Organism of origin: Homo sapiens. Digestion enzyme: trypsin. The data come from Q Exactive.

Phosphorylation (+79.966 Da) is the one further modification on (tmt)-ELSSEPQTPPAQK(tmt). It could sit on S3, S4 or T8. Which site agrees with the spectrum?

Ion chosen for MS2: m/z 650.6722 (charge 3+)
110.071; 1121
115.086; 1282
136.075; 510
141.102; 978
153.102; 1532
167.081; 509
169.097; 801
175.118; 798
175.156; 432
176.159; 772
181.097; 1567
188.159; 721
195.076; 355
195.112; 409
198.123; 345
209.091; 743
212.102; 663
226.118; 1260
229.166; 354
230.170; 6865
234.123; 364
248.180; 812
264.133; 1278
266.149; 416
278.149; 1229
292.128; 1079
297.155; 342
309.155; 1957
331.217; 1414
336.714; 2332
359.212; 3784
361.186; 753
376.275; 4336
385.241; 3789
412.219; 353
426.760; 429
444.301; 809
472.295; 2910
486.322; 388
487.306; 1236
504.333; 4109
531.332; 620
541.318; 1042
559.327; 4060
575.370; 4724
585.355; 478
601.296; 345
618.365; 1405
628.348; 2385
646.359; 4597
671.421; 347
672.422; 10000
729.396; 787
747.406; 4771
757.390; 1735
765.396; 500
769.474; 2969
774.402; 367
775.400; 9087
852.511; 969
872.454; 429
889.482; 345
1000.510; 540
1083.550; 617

The modified residue is T8: (tmt)-ELSSEPQT(ph)PPAQK(tmt). b4 at 646.359, b5 at 775.400 and b7 at 1000.510 can be matched with the modification on T8, but not with it on S4. It is T8, and not S3, that fits b3 at 559.327, b4 at 646.359 and b5 at 775.400.

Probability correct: 99%
Peaks accounted for: 141.102 [internal PA-28] | 169.097 [internal PA] | 195.112 [internal PP] | 198.123 [internal PQ-28] | 226.118 [internal PQ] | 230.170 [whole tag] | 266.149 [internal PPA] | 297.155 [internal PAQ] | 331.217 [a1] | 336.714 [y4(2+)] | 359.212 [b1] | 376.275 [y1] | 385.241 [y5(2+)] | 426.760 [y6-98(2+)] | 444.301 [a2] | 472.295 [b2] | 486.322 [y2-18] | 487.306 [y2-17] | 504.333 [y2] | 531.332 [a3] | 541.318 [b3-18] | 559.327 [b3] | 575.370 [y3] | 618.365 [a4] | 628.348 [b4-18] | 646.359 [b4] | 672.422 [y4] | 747.406 [y12-98(2+)] | 757.390 [b5-18] | 769.474 [y5] | 775.400 [b5] | 852.511 [y6-98] | 872.454 [b6] | 1000.510 [b7] | 1083.550 [b8-98]